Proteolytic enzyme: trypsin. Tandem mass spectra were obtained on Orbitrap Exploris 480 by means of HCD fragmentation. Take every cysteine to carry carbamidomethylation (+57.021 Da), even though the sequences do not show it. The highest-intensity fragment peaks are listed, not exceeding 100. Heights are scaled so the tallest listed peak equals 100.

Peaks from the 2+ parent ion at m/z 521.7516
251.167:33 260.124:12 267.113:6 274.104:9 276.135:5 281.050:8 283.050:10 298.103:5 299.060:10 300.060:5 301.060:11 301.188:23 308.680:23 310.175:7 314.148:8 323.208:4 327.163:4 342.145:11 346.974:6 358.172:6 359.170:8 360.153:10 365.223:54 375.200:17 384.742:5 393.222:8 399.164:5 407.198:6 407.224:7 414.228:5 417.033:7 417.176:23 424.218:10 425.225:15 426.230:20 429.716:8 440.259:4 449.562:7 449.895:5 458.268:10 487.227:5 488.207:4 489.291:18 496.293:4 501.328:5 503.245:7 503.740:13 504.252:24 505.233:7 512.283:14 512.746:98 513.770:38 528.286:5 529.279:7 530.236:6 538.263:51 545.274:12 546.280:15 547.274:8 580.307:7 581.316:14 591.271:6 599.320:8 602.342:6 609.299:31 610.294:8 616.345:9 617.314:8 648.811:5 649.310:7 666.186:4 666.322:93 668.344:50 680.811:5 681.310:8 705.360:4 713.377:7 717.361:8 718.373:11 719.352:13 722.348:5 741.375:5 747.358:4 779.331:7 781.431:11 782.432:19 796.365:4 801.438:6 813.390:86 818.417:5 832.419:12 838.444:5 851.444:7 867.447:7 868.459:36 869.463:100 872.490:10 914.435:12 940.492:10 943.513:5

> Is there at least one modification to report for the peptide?
No, none.

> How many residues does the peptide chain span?
Length: 9 residues.

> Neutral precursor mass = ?
Result 1041.489 Da; calc: (m/z − 1.00728) × 2.

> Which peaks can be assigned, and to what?
- 276.135: int. FGA
- 358.172: y3-NH3
- 359.170: b3-H2O
- 360.153: b3-NH3
- 375.200: y3
- 407.198: y7++
- 417.176: b4-NH3
- 487.227: b5-H2O
- 512.746: precursor-H2O++
- 538.263: y4
- 609.299: y5
- 666.322: y6
- 779.331: b7-H2O
- 796.365: y7-NH3
- 813.390: y7
- 914.435: y8

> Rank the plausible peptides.
1. QTFGAYEAR [very high, 99%]

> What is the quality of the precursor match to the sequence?
m/z (calc) = 521.7513; error = +0.7 ppm.

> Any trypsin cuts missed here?
No site was missed.

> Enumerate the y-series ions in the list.
y3, y4, y5, y6, y7 and y8.